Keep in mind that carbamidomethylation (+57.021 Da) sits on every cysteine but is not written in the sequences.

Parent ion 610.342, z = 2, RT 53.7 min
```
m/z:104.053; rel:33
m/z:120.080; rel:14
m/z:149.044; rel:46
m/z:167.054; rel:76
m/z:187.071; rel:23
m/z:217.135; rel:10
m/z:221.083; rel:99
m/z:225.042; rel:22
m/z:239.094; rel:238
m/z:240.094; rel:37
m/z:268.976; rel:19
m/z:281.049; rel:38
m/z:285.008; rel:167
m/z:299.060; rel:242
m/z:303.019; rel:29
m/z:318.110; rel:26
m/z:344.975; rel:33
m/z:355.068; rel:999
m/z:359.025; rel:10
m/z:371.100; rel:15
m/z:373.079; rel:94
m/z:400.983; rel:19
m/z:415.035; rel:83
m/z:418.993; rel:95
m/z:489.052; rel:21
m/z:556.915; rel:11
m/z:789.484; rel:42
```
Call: GEMIPLATFIK
Posterior probability: 90%
Could also be: nothing close
PTMs: none
Formula: C57H94N12O15S
Calculated monoisotopic mass: 1218.6682 Da
Explained intensity: 5%
Bond coverage: 3 of 10
Precursor neutral mass: 1218.669 Da
Stretches of unproven order: G1-E2, P5-K11
Assigned peaks:
789.484,y7+
187.071,b2+
318.110,b3+
104.053,M immonium
120.080,F immonium

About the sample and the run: Proteins were digested with trypsin. The instrument in this experiment was Q Exactive HF-X.